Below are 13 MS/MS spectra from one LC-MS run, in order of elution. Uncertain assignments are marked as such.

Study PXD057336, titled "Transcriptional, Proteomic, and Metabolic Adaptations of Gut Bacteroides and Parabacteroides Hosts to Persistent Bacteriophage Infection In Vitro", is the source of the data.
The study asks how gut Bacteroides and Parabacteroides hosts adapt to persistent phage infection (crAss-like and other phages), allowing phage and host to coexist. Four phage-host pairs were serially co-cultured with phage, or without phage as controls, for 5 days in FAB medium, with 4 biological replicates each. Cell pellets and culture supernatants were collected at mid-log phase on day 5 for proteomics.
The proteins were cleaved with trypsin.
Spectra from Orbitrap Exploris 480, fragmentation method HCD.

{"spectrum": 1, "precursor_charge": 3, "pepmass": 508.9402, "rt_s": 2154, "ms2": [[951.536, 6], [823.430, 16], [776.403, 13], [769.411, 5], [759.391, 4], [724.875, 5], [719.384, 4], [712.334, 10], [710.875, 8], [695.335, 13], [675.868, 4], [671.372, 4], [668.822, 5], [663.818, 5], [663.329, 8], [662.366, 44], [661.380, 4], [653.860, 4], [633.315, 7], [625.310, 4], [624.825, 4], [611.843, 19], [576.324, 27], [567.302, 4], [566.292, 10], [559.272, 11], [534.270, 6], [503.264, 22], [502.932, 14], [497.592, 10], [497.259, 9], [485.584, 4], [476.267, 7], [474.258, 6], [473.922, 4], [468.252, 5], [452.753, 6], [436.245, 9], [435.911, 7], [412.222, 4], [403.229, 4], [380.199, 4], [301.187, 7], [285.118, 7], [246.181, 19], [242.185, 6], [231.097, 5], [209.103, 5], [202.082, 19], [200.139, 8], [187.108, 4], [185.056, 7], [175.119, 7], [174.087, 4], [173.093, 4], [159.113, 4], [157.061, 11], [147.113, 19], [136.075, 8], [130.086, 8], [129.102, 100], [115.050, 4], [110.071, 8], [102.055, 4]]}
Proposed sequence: SNTASLKKEYVER
Match probability: 99%
Molecular formula: C65H109N19O23 | Explained intensity: 41% | Bonds covered: 10 of 12 | Taxon: Bacteroides intestinalis | Order not shown by the fragments: S5-L6, V11-E12
Peak annotations: 175.119 [y1+] | 403.229 [y3+] | 566.292 [y4+] | 695.335 [y5+] | 823.430 [y6+] | 412.222 [y6++] | 476.267 [y7++] | 576.324 [y9++] | 611.843 [y10++] | 662.366 [y11++] | 719.384 [y12++] | 202.082 [b2+] | 653.860 [y11-NH3++] | 710.875 [y12-NH3++] | 185.056 [b2-NH3+] | 285.118 [b3-H2O+] | 174.087 [a2+] | 502.932 [precursor-H2O+++] | 503.264 [precursor-NH3+++] | 173.093 [TA internal] | 242.185 [LK internal] | 102.055 [immonium E] | 136.075 [immonium Y]

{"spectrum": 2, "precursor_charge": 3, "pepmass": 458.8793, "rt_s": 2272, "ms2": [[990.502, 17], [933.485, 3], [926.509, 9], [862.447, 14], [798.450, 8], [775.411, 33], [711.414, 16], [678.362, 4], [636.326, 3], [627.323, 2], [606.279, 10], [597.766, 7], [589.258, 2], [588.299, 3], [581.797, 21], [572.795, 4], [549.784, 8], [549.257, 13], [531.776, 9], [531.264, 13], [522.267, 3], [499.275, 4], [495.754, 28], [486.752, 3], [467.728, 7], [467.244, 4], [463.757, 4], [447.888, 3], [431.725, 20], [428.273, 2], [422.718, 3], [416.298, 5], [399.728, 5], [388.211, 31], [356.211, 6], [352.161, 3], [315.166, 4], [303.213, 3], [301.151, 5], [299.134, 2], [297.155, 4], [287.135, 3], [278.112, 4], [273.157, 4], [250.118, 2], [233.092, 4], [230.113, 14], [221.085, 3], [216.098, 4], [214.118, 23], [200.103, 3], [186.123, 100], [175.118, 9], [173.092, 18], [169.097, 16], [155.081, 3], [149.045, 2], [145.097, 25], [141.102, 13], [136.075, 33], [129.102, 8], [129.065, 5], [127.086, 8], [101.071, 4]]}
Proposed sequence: YNYNYNDRPR
Match probability: 90%
Molecular formula: C60H83N19O19 | Explained intensity: 13% | Bonds covered: 5 of 9 | Order not shown by the fragments: N4-D7, R8-P9
Peak annotations: 175.118 [y1+] | 428.273 [y3+] | 467.728 [y7++] | 549.257 [y8++] | 606.279 [y9++] | 278.112 [b2+] | 597.766 [y9-NH3++] | 250.118 [a2+] | 136.075 [immonium Y]
Apparently also in the isolation window: NVTAGASPM(ox)DIKR [z=3] - 214.118 [b2+] | 303.213 [y2+] | 315.166 [b3+] | 416.298 [y3+] | 678.362 [y5+] | 775.411 [y6+] | 862.447 [y7+] | 933.485 [y8+] | 990.502 [y9+]

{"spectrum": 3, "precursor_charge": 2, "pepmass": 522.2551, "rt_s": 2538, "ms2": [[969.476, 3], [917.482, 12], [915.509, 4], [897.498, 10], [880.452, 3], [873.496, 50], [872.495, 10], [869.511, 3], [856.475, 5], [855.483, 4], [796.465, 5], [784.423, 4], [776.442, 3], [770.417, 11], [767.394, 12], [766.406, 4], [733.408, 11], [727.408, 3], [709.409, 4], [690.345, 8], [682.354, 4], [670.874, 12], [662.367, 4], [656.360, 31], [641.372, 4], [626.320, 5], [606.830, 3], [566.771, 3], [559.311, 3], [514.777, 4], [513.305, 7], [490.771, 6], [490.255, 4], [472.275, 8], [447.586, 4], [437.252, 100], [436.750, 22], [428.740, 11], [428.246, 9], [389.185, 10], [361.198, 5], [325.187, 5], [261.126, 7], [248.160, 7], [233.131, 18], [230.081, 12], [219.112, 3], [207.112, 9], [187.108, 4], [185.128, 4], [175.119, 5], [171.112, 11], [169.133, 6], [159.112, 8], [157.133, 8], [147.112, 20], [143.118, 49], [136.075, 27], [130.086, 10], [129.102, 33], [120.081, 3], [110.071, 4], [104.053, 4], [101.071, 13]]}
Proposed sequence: YM(ox)ATELATK
Match probability: 90%
Molecular formula: C45H74N10O16S | Explained intensity: 17% | Bonds covered: 4 of 8 | Order not shown by the fragments: Y1-M2, T4-A7
Peak annotations: 147.112 [y1+] | 248.160 [y2+] | 662.367 [y6+] | 733.408 [y7+] | 129.102 [y1-H2O+] | 130.086 [y1-NH3+] | 490.255 [precursor-CH4SO++] | 104.053 [immonium M] | 136.075 [immonium Y]
Apparently also in the isolation window: M(ox)LQPSPVEK [z=2] - 261.126 [b2+] | 389.185 [b3+] | 472.275 [y4+] | 559.311 [y5+] | 656.360 [y6+] | 784.423 [y7+] | 897.498 [y8+]

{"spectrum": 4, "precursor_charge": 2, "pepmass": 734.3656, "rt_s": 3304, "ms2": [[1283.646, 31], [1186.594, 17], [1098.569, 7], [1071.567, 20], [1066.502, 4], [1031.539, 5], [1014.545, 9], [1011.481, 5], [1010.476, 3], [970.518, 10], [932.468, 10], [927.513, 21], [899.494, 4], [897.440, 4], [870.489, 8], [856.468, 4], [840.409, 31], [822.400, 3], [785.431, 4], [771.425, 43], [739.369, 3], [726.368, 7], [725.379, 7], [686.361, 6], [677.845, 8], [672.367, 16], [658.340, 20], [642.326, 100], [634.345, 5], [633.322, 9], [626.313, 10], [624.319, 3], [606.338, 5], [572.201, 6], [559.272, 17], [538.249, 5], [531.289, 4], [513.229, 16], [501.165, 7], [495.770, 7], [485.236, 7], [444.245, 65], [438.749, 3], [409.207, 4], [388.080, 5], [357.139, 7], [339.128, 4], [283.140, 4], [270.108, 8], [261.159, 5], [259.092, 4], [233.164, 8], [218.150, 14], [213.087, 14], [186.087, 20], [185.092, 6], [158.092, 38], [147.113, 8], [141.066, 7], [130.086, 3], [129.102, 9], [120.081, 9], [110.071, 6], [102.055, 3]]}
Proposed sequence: TATYVGDVSQGIEK
Match probability: 60%
Peak annotations: 147.113 [y1+] | 932.468 [y9+] | 1031.539 [y10+] | 129.102 [y1-H2O+] | 130.086 [y1-NH3+] | 725.379 [precursor-H2O++] | 102.055 [immonium E]
Apparently also in the isolation window: NAPDGSGVIVDPEAK [z=2] - 186.087 [b2+] | 218.150 [y2+] | 283.140 [b3+] | 444.245 [y4+] | 559.272 [y5+] | 658.340 [y6+] | 771.425 [y7+] | 870.489 [y8+] | 927.513 [y9+] | 1014.545 [y10+] | 1071.567 [y11+] | 1186.594 [y12+] | 1283.646 [y13+]

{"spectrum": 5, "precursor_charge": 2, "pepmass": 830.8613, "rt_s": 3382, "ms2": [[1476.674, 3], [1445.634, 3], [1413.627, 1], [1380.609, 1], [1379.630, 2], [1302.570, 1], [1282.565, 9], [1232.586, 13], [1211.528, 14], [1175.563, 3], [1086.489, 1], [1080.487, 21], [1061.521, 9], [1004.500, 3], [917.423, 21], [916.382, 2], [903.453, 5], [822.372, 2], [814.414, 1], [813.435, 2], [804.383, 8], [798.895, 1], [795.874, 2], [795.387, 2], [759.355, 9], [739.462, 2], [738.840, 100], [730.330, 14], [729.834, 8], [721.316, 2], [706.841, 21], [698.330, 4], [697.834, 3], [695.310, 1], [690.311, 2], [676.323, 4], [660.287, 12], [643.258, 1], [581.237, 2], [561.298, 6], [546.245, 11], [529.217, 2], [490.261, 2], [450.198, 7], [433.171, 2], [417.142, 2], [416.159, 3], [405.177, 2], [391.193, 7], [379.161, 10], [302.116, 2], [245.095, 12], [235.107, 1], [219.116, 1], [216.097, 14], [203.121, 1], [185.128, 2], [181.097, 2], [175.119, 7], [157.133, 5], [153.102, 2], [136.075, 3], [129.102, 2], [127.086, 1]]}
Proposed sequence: TNYAMYSAVNPNC(cam)R
Match probability: 99%
Molecular formula: C69H105N21O23S2 | Explained intensity: 35% | Bonds covered: 9 of 13 | Order not shown by the fragments: T1-N2, S7-A8, P11-C13
Peak annotations: 175.119 [y1+] | 546.245 [y4+] | 660.287 [y5+] | 759.355 [y6+] | 917.423 [y8+] | 1080.487 [y9+] | 1211.528 [y10+] | 1282.565 [y11+] | 1445.634 [y12+] | 216.097 [b2+] | 379.161 [b3+] | 450.198 [b4+] | 581.237 [b5+] | 529.217 [y4-NH3+] | 643.258 [y5-NH3+] | 433.171 [b4-NH3+] | 136.075 [immonium Y]
Apparently also in the isolation window: ALPM(ox)GNGTVQDAVTDR [z=2] - 185.128 [b2+] | 391.193 [y3+] | 490.261 [y4+] | 561.298 [y5+] | 676.323 [y6+] | 804.383 [y7+] | 903.453 [y8+] | 1004.500 [y9+] | 1061.521 [y10+] | 1175.563 [y11+] | 1232.586 [y12+] | 1476.674 [y14+]

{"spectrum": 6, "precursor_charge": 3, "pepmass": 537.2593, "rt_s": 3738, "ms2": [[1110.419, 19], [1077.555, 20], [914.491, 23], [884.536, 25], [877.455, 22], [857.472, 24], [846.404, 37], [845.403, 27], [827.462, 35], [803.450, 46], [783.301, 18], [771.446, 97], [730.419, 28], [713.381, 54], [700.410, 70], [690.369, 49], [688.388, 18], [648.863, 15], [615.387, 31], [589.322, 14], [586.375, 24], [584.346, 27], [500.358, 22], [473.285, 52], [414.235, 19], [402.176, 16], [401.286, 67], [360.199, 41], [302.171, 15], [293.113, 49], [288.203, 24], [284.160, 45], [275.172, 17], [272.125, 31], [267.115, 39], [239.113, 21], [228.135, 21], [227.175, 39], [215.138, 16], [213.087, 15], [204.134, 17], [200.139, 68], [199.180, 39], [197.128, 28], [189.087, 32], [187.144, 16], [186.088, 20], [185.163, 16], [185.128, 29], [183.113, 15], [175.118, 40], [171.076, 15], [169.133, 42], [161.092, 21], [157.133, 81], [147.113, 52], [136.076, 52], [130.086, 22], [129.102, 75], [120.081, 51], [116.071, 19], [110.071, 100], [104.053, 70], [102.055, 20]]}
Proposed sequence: MYTHYSPDDVILR
Match probability: 99%
Molecular formula: C72H108N18O22S | Explained intensity: 30% | Bonds covered: 9 of 12 | Order not shown by the fragments: M1-H4
Peak annotations: 175.118 [y1+] | 288.203 [y2+] | 401.286 [y3+] | 500.358 [y4+] | 615.387 [y5+] | 730.419 [y6+] | 827.462 [y7+] | 414.235 [y7++] | 914.491 [y8+] | 1077.555 [y9+] | 267.115 [b4++] | 1110.419 [b9+] | 713.381 [y6-NH3+] | 402.176 [YTH internal] | 104.053 [immonium M] | 110.071 [immonium H] | 136.076 [immonium Y]

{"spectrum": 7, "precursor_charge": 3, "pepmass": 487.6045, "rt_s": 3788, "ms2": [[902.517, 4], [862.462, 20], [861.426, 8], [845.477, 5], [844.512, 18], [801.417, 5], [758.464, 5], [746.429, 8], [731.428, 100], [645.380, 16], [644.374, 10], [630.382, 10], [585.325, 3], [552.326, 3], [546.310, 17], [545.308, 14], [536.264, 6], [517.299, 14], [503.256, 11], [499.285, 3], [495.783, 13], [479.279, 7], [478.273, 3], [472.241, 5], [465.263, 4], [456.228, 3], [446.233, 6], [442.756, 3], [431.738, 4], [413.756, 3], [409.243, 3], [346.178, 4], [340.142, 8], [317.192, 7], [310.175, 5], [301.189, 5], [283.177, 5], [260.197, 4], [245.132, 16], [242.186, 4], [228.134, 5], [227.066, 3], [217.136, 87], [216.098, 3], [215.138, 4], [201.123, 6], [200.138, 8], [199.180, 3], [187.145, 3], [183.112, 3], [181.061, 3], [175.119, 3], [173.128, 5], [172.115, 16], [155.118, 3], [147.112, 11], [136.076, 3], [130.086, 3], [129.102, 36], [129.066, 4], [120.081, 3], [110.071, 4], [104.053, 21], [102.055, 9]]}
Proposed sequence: EDIIKPENLVYK
Match probability: 90%
Molecular formula: C67H109N15O21 | Explained intensity: 18% | Bonds covered: 6 of 11 | Order not shown by the fragments: E1-I3, P6-L9
Peak annotations: 147.112 [y1+] | 310.175 [y2+] | 409.243 [y3+] | 862.462 [y7+] | 431.738 [y7++] | 495.783 [y8++] | 552.326 [y9++] | 129.102 [y1-H2O+] | 130.086 [y1-NH3+] | 227.066 [b2-H2O+] | 102.055 [a1+] | 136.076 [immonium Y]
Apparently also in the isolation window: AMHPVLEELKGQIGEAAR [z=4] - 175.119 [y1+] | 317.192 [y3+] | 340.142 [b3+] | 446.233 [y4+] | 503.256 [y5+] | 536.264 [b5+] | 801.417 [y8+]

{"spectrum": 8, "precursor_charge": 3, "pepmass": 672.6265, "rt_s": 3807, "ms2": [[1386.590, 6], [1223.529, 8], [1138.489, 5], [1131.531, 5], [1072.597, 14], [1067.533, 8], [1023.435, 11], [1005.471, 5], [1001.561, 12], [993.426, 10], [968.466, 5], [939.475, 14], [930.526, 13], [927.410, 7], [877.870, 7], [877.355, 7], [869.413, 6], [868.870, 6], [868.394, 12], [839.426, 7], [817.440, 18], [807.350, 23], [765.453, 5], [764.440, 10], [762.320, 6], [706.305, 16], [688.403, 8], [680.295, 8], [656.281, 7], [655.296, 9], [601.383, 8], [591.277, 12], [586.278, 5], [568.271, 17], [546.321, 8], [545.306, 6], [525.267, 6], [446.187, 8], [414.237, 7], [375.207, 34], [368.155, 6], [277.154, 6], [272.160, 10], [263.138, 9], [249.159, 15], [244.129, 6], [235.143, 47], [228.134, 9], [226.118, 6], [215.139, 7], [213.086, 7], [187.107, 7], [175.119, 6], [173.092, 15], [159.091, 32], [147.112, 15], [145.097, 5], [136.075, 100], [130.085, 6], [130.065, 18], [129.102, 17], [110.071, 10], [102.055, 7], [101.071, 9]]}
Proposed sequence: YVETHYTEWTDTDPMK
Match probability: 99%
Molecular formula: C90H126N20O31S | Explained intensity: 52% | Bonds covered: 10 of 15 | Order not shown by the fragments: Y1-V2, E3-T4, T7-E8, T12-D13, P14-M15
Peak annotations: 147.112 [y1+] | 375.207 [y3+] | 591.277 [y5+] | 706.305 [y6+] | 807.350 [y7+] | 993.426 [y8+] | 1223.529 [y10+] | 1386.590 [y11+] | 762.320 [y12++] | 877.355 [y14++] | 263.138 [b2+] | 1023.435 [b8+] | 129.102 [y1-H2O+] | 130.085 [y1-NH3+] | 868.870 [y14-NH3++] | 235.143 [a2+] | 213.086 [DP internal] | 368.155 [ETH internal] | 102.055 [immonium E] | 110.071 [immonium H] | 136.075 [immonium Y] | 159.091 [immonium W]
Apparently also in the isolation window: TAVAAIEAAGGSVVK [z=2] - 173.092 [b2+] | 272.160 [b3+] | 546.321 [y6+] | 817.440 [y9+] | 930.526 [y10+] | 1001.561 [y11+] | 1072.597 [y12+]

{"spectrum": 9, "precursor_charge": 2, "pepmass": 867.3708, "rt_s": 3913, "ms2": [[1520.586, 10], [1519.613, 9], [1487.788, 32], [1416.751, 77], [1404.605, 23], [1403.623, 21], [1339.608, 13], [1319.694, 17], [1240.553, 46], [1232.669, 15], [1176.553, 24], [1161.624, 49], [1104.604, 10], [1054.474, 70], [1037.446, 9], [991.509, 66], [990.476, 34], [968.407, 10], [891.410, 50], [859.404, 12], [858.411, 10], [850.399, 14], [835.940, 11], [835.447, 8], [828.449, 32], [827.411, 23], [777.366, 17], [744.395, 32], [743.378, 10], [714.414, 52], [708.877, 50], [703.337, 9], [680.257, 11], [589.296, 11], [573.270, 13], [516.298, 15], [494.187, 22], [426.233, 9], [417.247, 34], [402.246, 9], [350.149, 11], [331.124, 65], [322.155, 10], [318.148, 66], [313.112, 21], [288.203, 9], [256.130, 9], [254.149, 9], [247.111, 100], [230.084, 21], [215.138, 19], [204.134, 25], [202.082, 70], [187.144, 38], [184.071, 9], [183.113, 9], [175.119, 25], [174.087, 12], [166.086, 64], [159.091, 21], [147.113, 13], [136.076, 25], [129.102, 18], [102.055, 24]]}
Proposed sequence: NSEYWYNNM(ox)NNIR
Match probability: 99%
Molecular formula: C74H104N22O25S | Explained intensity: 37% | Bonds covered: 9 of 12 | Order not shown by the fragments: N1-S2, N8-N10
Peak annotations: 175.119 [y1+] | 288.203 [y2+] | 402.246 [y3+] | 777.366 [y6+] | 891.410 [y7+] | 1054.474 [y8+] | 1240.553 [y9+] | 1403.623 [y10+] | 202.082 [b2+] | 331.124 [b3+] | 494.187 [b4+] | 827.411 [y7-CH4SO+] | 990.476 [y8-CH4SO+] | 1037.446 [y8-NH3+] | 1176.553 [y9-CH4SO+] | 1339.608 [y10-CH4SO+] | 184.071 [b2-H2O+] | 313.112 [b3-H2O+] | 174.087 [a2+] | 102.055 [immonium E] | 136.076 [immonium Y] | 159.091 [immonium W]
Apparently also in the isolation window: VM(ox)APSAGIYNPTVNVGK [z=2] - 147.113 [y1+] | 204.134 [y2+] | 247.111 [b2+] | 318.148 [b3+] | 417.247 [y4+] | 573.270 [b6+] | 714.414 [y7+] | 743.378 [b8+] | 1104.604 [y10+] | 1161.624 [y11+] | 1232.669 [y12+] | 1319.694 [y13+] | 1416.751 [y14+] | 1487.788 [y15+]

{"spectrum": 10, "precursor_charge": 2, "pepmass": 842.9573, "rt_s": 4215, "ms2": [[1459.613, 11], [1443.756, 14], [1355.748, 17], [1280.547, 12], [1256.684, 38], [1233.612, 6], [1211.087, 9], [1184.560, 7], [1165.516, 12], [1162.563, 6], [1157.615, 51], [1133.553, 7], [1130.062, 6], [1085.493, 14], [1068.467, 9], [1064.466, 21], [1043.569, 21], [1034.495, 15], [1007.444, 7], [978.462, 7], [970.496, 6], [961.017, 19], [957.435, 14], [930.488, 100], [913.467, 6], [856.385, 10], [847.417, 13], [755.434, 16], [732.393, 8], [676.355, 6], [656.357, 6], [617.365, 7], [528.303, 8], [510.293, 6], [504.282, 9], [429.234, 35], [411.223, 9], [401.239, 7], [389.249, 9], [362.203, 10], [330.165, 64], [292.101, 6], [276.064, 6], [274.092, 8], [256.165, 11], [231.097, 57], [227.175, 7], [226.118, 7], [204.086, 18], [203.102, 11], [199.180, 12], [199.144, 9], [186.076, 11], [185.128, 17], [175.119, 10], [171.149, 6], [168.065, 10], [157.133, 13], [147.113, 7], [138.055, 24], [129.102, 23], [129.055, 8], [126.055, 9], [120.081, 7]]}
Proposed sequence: TEVVVNLPEQTITNK
Match probability: 99%
Molecular formula: C73H125N19O26 | Explained intensity: 52% | Bonds covered: 8 of 14 | Taxon: Bacteroides intestinalis | Order not shown by the fragments: T1-E2, P8-I12, T13-N14
Peak annotations: 147.113 [y1+] | 362.203 [y3+] | 930.488 [y8+] | 1043.569 [y9+] | 1157.615 [y10+] | 1256.684 [y11+] | 1355.748 [y12+] | 231.097 [b2+] | 330.165 [b3+] | 429.234 [b4+] | 528.303 [b5+] | 755.434 [b7+] | 129.102 [y1-H2O+] | 913.467 [y8-NH3+] | 411.223 [b4-H2O+] | 510.293 [b5-H2O+] | 203.102 [a2+] | 401.239 [a4+] | 171.149 [VV-CO internal] | 199.144 [VV internal]
Apparently also in the isolation window: IAALKEQFESQDTGC(cam)DDIDLTR [z=3] - 175.119 [y1+] | 185.128 [b2+] | 256.165 [b3+] | 389.249 [y3+] | 617.365 [y5+] | 847.417 [y7+] | 1007.444 [y8+] | 1064.466 [y9+] | 1165.516 [y10+] | 1280.547 [y11+]

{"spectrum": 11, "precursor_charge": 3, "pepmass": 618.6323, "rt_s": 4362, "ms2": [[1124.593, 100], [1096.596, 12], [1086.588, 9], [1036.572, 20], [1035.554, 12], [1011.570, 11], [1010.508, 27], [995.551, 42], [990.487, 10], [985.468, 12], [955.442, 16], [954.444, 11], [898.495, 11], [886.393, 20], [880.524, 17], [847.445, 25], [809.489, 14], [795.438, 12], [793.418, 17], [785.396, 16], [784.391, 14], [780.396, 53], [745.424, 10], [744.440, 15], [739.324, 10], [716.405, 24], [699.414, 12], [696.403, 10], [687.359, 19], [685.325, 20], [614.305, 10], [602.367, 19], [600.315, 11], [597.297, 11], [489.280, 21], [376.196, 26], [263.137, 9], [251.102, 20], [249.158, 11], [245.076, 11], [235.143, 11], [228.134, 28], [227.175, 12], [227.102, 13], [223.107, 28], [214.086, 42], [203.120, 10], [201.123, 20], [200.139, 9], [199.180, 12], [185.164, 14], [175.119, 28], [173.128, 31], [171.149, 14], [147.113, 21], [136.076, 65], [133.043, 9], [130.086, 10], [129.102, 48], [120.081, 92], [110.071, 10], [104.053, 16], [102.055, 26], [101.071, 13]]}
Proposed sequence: FM(ox)GETWDQVQKEIAR
Match probability: 90%
Molecular formula: C81H124N22O26S | Explained intensity: 22% | Bonds covered: 5 of 14 | Taxon: Bacteroides intestinalis | Order not shown by the fragments: F1-M2, G3-E4, T5-W6, D7-V9, Q10-A14
Peak annotations: 175.119 [y1+] | 744.440 [y6+] | 1086.588 [y9+] | 687.359 [y11++] | 780.396 [y13++] | 739.324 [b12-H2O++] | 597.297 [precursor-CH4SO+++] | 101.071 [immonium Q] | 102.055 [immonium E] | 104.053 [immonium M] | 120.081 [immonium F]

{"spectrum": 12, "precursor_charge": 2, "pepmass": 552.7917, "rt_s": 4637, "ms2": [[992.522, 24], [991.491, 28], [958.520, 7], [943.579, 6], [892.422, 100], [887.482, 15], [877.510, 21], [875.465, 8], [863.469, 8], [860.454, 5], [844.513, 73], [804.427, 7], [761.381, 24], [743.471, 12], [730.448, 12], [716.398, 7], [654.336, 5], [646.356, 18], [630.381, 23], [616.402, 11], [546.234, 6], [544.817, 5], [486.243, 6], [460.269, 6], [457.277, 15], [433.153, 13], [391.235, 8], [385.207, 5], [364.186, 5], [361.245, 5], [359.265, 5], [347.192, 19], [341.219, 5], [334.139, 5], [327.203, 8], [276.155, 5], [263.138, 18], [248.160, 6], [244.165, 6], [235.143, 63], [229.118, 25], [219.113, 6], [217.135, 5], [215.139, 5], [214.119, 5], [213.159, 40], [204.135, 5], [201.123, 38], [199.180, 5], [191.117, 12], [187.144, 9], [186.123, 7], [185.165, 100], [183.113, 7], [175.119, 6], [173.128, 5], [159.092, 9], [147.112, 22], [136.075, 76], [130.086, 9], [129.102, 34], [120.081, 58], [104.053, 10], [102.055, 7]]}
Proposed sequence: IVMDWIAEK
Match probability: 99%
Molecular formula: C51H81N11O14S | Explained intensity: 39% | Bonds covered: 7 of 8 | Order not shown by the fragments: W5-I6
Peak annotations: 147.112 [y1+] | 276.155 [y2+] | 347.192 [y3+] | 646.356 [y5+] | 761.381 [y6+] | 892.422 [y7+] | 991.491 [y8+] | 213.159 [b2+] | 129.102 [y1-H2O+] | 130.086 [y1-NH3+] | 185.165 [a2+] | 433.153 [MDW internal] | 546.234 [MDWI internal] | 102.055 [immonium E] | 104.053 [immonium M] | 159.092 [immonium W]
Apparently also in the isolation window: LDFNGVVLTK [z=2] - 229.118 [b2+] | 248.160 [y2+] | 361.245 [y3+] | 616.402 [y6+] | 730.448 [y7+] | 877.510 [y8+]

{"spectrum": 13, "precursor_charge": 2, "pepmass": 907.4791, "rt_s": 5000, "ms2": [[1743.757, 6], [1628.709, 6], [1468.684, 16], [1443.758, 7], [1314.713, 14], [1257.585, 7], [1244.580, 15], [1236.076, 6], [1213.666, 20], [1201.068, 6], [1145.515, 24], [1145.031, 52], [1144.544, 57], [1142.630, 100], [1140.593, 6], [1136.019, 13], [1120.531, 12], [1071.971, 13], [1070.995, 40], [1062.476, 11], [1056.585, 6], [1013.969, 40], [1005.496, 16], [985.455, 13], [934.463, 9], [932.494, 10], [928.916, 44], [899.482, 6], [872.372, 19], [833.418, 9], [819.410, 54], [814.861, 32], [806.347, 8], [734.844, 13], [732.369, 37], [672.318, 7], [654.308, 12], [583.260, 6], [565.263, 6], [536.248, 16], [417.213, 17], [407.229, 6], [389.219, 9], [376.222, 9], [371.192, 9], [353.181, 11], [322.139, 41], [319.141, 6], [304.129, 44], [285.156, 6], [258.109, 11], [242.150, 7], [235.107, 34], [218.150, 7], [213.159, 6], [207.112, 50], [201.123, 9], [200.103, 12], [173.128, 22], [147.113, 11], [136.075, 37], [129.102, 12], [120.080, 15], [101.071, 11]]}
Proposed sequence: ELQETAPLLPAQFSNR
Match probability: 90%
Molecular formula: C80H128N22O26 | Explained intensity: 23% | Bonds covered: 6 of 15 | Order not shown by the fragments: E1-Q3, P7-L8, P10-R16
Peak annotations: 819.410 [y7+] | 932.494 [y8+] | 1142.630 [y10+] | 1213.666 [y11+] | 1314.713 [y12+] | 1443.758 [y13+] | 371.192 [b3+] | 672.318 [b6+] | 353.181 [b3-H2O+] | 654.308 [b6-H2O+] | 101.071 [immonium Q] | 120.080 [immonium F]
Apparently also in the isolation window: AYSIFNGILDC(cam)PNHDATTPVC(cam)GTAK [z=3] - 147.113 [y1+] | 218.150 [y2+] | 235.107 [b2+] | 322.139 [b3+] | 536.248 [y5+] | 732.369 [y7+] | 833.418 [y8+] | 934.463 [y9+] | 1005.496 [y10+] | 1120.531 [y11+] | 1257.585 [y12+] | 1468.684 [y14+] | 1628.709 [y15+]